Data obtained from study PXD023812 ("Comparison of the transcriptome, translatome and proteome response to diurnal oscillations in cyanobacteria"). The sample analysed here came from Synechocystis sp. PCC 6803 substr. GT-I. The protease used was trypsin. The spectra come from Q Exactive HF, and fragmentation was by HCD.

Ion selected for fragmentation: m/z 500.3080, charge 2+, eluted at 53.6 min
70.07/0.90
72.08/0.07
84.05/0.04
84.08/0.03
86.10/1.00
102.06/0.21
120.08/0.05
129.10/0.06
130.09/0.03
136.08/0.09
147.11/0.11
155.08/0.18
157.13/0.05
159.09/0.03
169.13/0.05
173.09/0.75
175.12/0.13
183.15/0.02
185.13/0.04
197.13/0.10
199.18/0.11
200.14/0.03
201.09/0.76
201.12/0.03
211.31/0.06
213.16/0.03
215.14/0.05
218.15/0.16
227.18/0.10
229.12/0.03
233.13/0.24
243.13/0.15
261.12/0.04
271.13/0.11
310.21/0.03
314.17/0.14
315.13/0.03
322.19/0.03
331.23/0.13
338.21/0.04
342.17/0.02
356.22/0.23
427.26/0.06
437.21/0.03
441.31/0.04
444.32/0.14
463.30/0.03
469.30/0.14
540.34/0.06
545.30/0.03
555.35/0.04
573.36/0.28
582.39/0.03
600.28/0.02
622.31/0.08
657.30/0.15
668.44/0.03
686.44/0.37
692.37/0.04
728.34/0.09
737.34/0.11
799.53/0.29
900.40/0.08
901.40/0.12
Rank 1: AELLELLAK
Posterior probability: 99%
Formula: C46H82N10O14; Mass error: +0.2 ppm; Explained intensity: 64%; Bond coverage: 7 of 8; From protein: Slr6110 protein (slr6110, Q6YRP4); Position in protein: 135-143; Residues whose order the peaks leave open: A1-E2
Ions assigned:
147.11  y1
218.15  y2
331.23  y3
444.32  y4
573.36  y5
686.44  y6
799.53  y7
201.09  b2
314.17  b3
427.26  b4
129.10  y1-H2O
130.09  y1-NH3
200.14  y2-H2O
201.12  y2-NH3
555.35  y5-H2O
173.09  a2
157.13  int(LA-CO)
185.13  int(LA)
199.18  int(LL-CO)
215.14  int(EL-CO)
227.18  int(LL)
243.13  int(EL)
338.21  int(ELL-H2O)
356.22  int(ELL)
469.30  int(LLEL)
84.05  imm E-H2O
84.08  imm K-NH3
86.10  imm L/I
102.06  imm E